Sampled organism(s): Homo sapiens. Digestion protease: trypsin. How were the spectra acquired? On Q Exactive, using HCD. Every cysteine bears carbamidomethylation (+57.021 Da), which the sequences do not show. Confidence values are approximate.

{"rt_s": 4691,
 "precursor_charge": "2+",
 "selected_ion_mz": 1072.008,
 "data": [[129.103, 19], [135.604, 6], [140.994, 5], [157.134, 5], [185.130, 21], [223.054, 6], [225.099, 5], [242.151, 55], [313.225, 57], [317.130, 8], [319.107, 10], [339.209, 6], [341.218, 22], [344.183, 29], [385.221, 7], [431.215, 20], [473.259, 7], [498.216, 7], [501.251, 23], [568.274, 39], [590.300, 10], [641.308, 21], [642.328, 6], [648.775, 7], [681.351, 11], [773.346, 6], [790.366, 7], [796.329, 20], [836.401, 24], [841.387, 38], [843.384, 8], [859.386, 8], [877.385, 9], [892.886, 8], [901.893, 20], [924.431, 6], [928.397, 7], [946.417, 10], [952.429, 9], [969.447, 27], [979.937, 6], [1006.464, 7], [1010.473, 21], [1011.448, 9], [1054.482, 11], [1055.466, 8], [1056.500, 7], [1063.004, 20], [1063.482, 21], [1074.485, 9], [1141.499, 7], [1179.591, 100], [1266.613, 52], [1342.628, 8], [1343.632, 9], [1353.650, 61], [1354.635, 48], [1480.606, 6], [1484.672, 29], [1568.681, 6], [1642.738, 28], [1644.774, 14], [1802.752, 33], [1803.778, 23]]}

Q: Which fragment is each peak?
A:
344.183 → y3 +PDL
431.215 → y4 +S
568.274 → y5 +H
681.351 → y6 +I
841.387 → y7 +C
969.447 → y8 +Q
1179.591 → y10 +PL
590.300 → y10 2+
1266.613 → y11 +S
1353.650 → y12 +S
1484.672 → y13 +M
1642.738 → y15 +GT
1802.752 → y16 +C
901.893 → y16 2+
979.937 → y18 2+ +GV
185.130 → b2 +AL
242.151 → b3 +G
341.218 → b4 +V
501.251 → b5 +C
790.366 → b8 +GTM
877.385 → b9 +S
1006.464 → b19 2+
952.429 → y8-NH3
1568.681 → y14-NH3
892.886 → y16-H2O 2+
641.308 → b7-H2O
859.386 → b9-H2O
946.417 → b10-H2O
157.134 → a2
313.225 → a4
473.259 → a5
1063.004 → prec-H2O 2+
1063.482 → prec-NH3 2+
225.099 → HS internal
317.130 → GVC internal
319.107 → CGT internal
498.216 → CIHS internal

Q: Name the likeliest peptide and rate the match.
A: ALGVCGTMSSPLQCIHSPDL (99%)

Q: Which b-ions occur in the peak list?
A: b2, b3, b4, b5, b8, b9 and b19.